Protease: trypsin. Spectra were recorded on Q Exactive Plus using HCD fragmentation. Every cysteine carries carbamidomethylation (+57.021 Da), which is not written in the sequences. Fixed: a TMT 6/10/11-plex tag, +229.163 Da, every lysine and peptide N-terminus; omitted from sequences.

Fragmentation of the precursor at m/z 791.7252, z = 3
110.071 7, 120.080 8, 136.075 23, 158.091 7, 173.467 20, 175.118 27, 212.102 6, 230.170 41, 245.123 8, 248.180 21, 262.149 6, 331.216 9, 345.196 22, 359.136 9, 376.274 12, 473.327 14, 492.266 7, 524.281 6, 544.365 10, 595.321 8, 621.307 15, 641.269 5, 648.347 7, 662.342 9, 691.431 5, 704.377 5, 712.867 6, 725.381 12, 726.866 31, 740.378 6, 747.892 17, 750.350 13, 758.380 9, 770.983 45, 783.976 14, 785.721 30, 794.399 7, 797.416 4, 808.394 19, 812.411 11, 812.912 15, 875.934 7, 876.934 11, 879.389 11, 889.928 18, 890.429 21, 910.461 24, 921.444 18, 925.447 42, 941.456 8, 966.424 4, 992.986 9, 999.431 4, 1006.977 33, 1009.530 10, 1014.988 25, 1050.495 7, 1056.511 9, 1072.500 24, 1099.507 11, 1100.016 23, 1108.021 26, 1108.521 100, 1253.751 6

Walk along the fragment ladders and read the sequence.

Precursor record: m/z 791.7252 | charge 3+ | neutral mass 2372.154 Da.

In the y series, reading runs from the C-terminus and begins at water plus a proton (19.018):
y1 175.118: +156.100 = R
y2 262.149: +87.031 = S
y4 524.281: +262.132 = a gap that may be V + Y (this step gives no order)
y5 595.321: +71.040 = A
y6 758.380: +163.059 = Y
y7 921.444: +163.064 = Y
y8 1050.495: +129.051 = E
What remains between the final y ion and the whole peptide (MH+)? 1322.67 = unidentified residues

The b ladder begins at 1.007 (a proton) and is read from the N-terminus:
b1 345.196: +344.189 = D with the terminal +229.16
b2 492.266: +147.070 = F
b3 621.307: +129.041 = E
b4 750.350: +129.043 = E
b5 879.389: +129.039 = E
b6 966.424: +87.035 = S

From b 966.424, y 1050.495 and the neutral mass: 357.25 = K(+229.16)

What the steps support is DFEEESKEYYA{262.132}SR; they leave the rest open.

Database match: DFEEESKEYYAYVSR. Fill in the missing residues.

The gap of 262.132 is YV, calculated 262.132.
Total: 2372.158 Da calculated, 2372.154 Da from the precursor.

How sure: very strong, 99%
Identified fragments:
925.447 b11++
230.170 cleaved tag
1006.977 b12++
726.866 b8++
785.721 precursor-H2O+++
175.118 y1
1014.988 y14++
136.075 imm Y
345.196 b1
890.429 b10++ isotope
808.394 b9++
921.444 y7
889.928 b10++
747.892 y10++
812.912 y11++ isotope
621.307 b3
750.350 b4
812.411 y11++
879.389 b5
876.934 y12++
662.342 b7++
758.380 y6
1056.511 b13++
120.080 imm F
941.456 y13++
245.123 y2-NH3
595.321 y5
492.266 b2
1050.495 y8
158.091 y1-NH3
740.378 y6-H2O
524.281 y4
262.149 y2
704.377 y9++
966.424 b6